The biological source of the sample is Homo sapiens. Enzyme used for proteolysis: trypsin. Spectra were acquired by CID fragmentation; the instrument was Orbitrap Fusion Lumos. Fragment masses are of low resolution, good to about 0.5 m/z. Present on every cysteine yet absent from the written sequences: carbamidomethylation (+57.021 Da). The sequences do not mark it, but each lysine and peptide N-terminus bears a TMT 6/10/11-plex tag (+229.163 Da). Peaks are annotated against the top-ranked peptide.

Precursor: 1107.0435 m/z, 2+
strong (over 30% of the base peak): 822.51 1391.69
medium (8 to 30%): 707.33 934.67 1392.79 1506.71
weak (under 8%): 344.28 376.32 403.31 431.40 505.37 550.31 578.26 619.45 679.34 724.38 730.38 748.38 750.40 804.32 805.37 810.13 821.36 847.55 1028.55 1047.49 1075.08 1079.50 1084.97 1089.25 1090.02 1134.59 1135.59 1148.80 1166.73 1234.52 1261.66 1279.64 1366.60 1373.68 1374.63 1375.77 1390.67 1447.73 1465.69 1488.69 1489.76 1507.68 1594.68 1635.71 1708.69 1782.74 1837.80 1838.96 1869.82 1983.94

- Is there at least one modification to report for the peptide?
  No, nothing to report.

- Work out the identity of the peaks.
  y1 376.32, y2 505.37, y3 619.45, y4 748.38, y5 847.55, y6 934.67, y7 1047.49, y8 1134.59, y10 1391.69, y11 1506.71, y12 1635.71, b2 431.40, b3 578.26, b4 707.33, b5 822.51, b7 1079.50, b9 1279.64, b10 1366.60, b11 1465.69, b12 1594.68, b14 1837.80, y10-H2O 1373.68, y10-NH3 1374.63, y11-H2O 1488.69, b5-H2O 804.32, b5-NH3 805.37, b9-H2O 1261.66, b11-H2O 1447.73, a3 550.31, y8 M+1 1135.59, y10-NH3 M+1 1375.77, y10 M+1 1392.79, y11 M+1 1507.68, b14 M+1 1838.96

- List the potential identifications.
  NSFEDPCSLSVENEK
Chance of being right: 99%

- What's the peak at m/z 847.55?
  m/z 847.55 corresponds to y5, i.e. the last 5 residues (VENEK), charge 1+.

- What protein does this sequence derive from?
  Mucin-5AC (MUC5AC, P98088), residues 611 to 625.